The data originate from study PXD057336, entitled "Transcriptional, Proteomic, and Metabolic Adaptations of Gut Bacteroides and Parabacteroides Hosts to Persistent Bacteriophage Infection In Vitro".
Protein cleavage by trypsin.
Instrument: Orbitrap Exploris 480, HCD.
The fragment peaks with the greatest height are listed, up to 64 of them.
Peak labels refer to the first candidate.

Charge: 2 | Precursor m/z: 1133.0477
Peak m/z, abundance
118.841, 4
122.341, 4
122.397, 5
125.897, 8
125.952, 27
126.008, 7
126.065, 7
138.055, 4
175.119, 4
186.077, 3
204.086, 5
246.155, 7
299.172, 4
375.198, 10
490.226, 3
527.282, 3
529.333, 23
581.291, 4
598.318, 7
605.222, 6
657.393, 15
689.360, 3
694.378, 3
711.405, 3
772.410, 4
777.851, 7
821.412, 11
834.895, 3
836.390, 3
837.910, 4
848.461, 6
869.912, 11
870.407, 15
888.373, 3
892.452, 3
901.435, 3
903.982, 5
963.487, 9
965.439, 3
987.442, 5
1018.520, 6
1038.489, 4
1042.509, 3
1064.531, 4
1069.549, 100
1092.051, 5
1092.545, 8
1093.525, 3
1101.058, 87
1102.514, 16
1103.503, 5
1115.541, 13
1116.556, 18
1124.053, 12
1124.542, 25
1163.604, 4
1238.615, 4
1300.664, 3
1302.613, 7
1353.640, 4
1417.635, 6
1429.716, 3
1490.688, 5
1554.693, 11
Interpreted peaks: 1124.542 -> parent-NH3 2+, 870.407 -> y15 2+ isotope, 1124.053 -> parent-H2O 2+, 869.912 -> y15 2+, 1554.693 -> y13, 375.198 -> y3, 963.487 -> b9, 1302.613 -> y11, 598.318 -> b6, 777.851 -> y13 2+, 246.155 -> y2, 848.461 -> b8, 1417.635 -> y12, 1490.688 -> y13-CH4SO, 837.910 -> y15-CH4SO 2+, 175.119 -> y1, 1163.604 -> b11, 581.291 -> b6-NH3, 299.172 -> b3, 1353.640 -> y12-CH4SO, 1064.531 -> b10, 1238.615 -> y11-CH4SO, 1038.489 -> y9-CH4SO, 490.226 -> y4, 965.439 -> y8, 836.390 -> y7, 711.405 -> b7, 1429.716 -> b13, 689.360 -> y6, 901.435 -> y8-CH4SO, 1300.664 -> b12, 694.378 -> b7-NH3, 527.282 -> b5
Proposed sequence: ALNLDAIHDTVHEM[+15.9949]AKDEAR
Estimated probability: 99%
Other contenders: none in contention
Modifications: oxidation on M14; Mass error: -2.1 ppm; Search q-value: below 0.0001; Source protein: NADH peroxidase (DW712_01635, A0A139LS77); Location: 151-170; Protein's organism: Bacteroides intestinalis; Order not shown by the fragments: A1-N3, L4-D5, A15-K16